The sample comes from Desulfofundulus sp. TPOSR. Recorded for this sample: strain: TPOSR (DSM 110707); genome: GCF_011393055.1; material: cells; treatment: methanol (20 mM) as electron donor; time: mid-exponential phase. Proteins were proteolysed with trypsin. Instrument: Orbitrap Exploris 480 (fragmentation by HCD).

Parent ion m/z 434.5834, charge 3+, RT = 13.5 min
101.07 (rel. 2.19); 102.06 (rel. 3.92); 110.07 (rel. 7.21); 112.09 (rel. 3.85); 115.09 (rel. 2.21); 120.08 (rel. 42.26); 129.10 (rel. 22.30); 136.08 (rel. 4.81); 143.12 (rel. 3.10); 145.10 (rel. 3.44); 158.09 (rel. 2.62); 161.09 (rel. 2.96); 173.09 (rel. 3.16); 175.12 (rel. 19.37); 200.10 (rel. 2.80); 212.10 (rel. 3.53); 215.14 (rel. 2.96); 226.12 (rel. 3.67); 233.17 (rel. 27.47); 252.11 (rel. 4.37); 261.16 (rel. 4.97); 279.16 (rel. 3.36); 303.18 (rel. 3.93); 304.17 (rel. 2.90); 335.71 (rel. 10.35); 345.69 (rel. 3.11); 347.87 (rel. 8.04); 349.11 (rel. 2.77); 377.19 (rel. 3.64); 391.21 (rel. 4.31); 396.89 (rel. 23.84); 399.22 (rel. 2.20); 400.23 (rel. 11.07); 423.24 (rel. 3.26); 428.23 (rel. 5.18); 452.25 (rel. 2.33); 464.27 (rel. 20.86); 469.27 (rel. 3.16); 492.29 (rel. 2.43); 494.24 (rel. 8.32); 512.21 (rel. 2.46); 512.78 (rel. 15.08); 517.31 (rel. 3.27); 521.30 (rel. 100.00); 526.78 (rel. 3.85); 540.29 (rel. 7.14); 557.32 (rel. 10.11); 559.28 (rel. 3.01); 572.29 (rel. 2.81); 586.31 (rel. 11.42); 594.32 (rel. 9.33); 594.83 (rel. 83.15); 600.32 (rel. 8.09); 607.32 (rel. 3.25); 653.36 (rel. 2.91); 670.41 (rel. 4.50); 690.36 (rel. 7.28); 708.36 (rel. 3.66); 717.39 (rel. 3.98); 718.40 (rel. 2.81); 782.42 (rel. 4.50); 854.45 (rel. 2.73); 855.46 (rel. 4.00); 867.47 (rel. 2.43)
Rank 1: LFNKEIPRER [0.99]
Mods: none | Theoretical neutral mass: 1300.7252 Da | Mass error: +2.5 ppm | Cleavages seen: 7 of 9 | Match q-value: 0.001 | Source protein: Serine/threonine protein kinase (SAMN02745219_01084, A0A1M6E0S9) | Residues: 679-688
Labelled peaks: 175.12: y1+ | 557.32: y4+ | 279.16: y4++ | 670.41: y5+ | 335.71: y5++ | 400.23: y6++ | 464.27: y7++ | 521.30: y8++ | 347.87: y8+++ | 594.83: y9++ | 396.89: y9+++ | 261.16: b2+ | 158.09: y1-NH3+ | 540.29: y4-NH3+ | 782.42: y6-NH3+ | 512.78: y8-NH3++ | 586.31: y9-NH3++ | 233.17: a2+ | 102.06: imm E | 112.09: imm R-NH3 | 120.08: imm F